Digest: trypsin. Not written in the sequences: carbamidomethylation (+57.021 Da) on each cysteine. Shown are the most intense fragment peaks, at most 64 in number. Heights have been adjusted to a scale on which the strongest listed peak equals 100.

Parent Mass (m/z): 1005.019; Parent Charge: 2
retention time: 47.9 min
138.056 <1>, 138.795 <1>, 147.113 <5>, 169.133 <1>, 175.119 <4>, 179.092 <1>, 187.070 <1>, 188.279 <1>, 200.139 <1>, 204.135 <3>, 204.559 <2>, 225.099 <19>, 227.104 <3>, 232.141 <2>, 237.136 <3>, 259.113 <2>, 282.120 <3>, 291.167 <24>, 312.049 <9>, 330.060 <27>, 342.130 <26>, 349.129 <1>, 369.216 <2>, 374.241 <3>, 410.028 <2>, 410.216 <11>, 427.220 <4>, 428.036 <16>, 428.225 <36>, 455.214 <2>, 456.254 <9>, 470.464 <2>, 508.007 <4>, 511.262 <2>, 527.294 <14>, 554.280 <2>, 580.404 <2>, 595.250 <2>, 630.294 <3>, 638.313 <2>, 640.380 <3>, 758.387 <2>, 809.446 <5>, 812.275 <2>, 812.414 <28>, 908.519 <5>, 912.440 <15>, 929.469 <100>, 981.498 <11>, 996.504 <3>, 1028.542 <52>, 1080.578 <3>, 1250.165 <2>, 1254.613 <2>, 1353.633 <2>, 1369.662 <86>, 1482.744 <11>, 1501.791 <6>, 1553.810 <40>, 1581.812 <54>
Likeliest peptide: RGIEGTSLDVPEDIVHSGK
Conf.: 99%
Theoretical neutral mass: 2008.0225 Da
Share of listed intensity explained: 78%
Bonds covered: 9 of 18
Neutral mass: 2008.023 Da
Peak annotations:
- y1+, 147.11
- internal EG, 187.07
- y2+, 204.14
- internal HS, 225.10
- internal PE, 227.10
- internal VH, 237.14
- internal HSG, 282.12
- y3+, 291.17
- internal PED, 342.13
- y4-H2O+, 410.22
- y4+, 428.23
- internal PEDI, 455.21
- b4+, 456.25
- y5+, 527.29
- internal PEDIV, 554.28
- y6+, 640.38
- b9-NH3+, 912.44
- b9+, 929.47
- y9+, 981.50
- p-NH3++, 996.50
- b10+, 1028.54
- y10+, 1080.58
- b13+, 1369.66
- b14+, 1482.74
- a15+, 1553.81
- b15+, 1581.81